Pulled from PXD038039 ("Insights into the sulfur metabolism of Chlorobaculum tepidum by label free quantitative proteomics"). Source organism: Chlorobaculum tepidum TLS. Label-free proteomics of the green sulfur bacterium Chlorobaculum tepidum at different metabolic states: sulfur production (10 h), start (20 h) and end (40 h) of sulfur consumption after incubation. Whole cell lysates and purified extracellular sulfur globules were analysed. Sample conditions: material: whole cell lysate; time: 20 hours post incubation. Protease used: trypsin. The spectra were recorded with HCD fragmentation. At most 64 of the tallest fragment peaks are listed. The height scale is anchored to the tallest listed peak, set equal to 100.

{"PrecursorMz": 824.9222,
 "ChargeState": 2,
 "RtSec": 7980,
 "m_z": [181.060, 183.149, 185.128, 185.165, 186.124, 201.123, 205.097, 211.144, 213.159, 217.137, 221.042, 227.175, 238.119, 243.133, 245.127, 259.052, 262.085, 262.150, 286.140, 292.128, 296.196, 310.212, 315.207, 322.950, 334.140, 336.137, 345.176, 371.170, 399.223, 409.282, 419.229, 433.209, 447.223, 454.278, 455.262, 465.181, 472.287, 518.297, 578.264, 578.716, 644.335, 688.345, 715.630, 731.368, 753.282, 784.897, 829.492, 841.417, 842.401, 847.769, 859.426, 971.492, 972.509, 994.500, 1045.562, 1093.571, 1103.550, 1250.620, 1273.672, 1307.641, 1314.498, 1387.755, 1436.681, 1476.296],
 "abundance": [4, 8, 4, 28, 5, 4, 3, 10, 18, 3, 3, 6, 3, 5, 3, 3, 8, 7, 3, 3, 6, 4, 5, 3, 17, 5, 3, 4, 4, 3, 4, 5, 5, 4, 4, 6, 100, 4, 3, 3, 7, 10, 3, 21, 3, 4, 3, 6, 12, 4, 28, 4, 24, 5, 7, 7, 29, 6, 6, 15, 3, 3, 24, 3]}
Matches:
1. VIEGFMIQSGDPLSR | very high, 99%
Modifications: none
Elemental formula: C72H117N19O23S
Calculated mass: 1647.8290 Da
Backbone bonds with an ion: 10 of 14
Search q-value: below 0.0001
Protein: Peptidyl-prolyl cis-trans isomerase (ppiA, Q8KBH4)
Protein positions: 46-60
Protein's organism: Chlorobaculum tepidum
Residues whose order the peaks leave open: V1-I2, G10-D11, P12-L13, S14-R15
What each peak is:
- y4, 472.287
- y10, 1103.550
- a2, 185.165
- y8, 859.426
- y9, 972.509
- y13, 1436.681
- y7, 731.368
- b2, 213.159
- internal EGF, 334.140
- y12, 1307.641
- y8-NH3, 842.401
- internal PL, 211.144
- internal PL-CO, 183.149
- y6, 644.335
- y2, 262.150
- y11, 1250.620
- internal EGFM, 465.181
- y8-H2O, 841.417
- internal IE, 243.133
- internal IEGF, 447.223
- internal GFM, 336.137
- y4-NH3, 455.262
- y4-H2O, 454.278
- b4, 399.223
- internal LS, 201.123
- y2-NH3, 245.127
- internal GF, 205.097